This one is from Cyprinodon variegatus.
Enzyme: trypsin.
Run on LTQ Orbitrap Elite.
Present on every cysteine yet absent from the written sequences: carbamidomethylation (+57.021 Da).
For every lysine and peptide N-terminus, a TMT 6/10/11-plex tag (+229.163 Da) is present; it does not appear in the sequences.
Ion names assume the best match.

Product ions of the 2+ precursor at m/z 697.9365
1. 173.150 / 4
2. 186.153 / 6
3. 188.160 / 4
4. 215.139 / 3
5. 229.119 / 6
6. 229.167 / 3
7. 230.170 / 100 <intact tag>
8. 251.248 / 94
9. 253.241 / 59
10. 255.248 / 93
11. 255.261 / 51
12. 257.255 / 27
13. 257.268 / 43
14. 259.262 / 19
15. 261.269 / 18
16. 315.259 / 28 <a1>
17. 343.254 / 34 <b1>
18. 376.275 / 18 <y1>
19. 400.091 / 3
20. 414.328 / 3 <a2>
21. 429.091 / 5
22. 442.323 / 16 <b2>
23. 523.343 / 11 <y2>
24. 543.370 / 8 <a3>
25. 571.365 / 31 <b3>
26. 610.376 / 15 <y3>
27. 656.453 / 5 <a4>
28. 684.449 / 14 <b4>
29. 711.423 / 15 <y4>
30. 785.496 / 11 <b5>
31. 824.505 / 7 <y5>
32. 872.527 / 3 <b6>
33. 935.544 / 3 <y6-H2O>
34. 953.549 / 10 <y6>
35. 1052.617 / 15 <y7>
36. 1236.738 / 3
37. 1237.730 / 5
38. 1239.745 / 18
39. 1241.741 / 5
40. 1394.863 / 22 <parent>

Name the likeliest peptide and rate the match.
IVELTSFK (99%)

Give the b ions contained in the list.
b1, b2, b3, b4, b5 and b6.